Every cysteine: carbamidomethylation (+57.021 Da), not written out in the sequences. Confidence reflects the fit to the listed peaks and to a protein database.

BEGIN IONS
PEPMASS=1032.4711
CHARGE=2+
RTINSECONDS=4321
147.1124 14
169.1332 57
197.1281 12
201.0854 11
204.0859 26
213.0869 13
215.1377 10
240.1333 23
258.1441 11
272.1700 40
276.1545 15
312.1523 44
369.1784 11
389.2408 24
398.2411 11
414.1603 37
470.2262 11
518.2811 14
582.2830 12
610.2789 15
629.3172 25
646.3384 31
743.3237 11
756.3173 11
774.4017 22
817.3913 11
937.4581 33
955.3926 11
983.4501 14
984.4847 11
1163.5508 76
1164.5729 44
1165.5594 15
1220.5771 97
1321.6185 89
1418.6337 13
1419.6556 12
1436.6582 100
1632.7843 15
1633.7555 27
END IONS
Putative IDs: {"Q(deam)TSGGPVDTGPEYQQELEK": 0.90}
Precursor error: -2.6 ppm
Explained intensity: 75%
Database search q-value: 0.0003
Matched peaks: 1436.66 y12, 1220.58 y10, 1321.62 y11, 1163.55 y9, 169.13 internal PV-CO, 312.15 internal PVD, 414.16 b5-H2O, 937.46 y7, 646.34 y5, 629.32 y5-NH3, 389.24 y3, 774.40 y6, 276.15 y2, 1632.78 y14, 610.28 b7-H2O, 147.11 y1, 518.28 y4, 213.09 b2-H2O, 1418.63 b14, 1419.66 y12-NH3, 197.13 internal PV, 582.28 y9^2+, 369.18 internal GPVD, 258.14 y2-H2O, 470.23 internal PVDTG, 743.32 b8

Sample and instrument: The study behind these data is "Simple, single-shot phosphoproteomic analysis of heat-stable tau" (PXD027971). The study covers Macaca mulatta and Rattus norvegicus. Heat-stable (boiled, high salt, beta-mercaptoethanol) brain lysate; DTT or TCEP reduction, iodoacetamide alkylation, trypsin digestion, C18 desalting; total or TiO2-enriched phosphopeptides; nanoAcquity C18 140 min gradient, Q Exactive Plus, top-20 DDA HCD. The sample: material: dorsolateral prefrontal cortex; time: 7 years of age; age group: young; extract: heat-stable fraction, TiO2 phosphopeptide enrichment. Digestion: trypsin.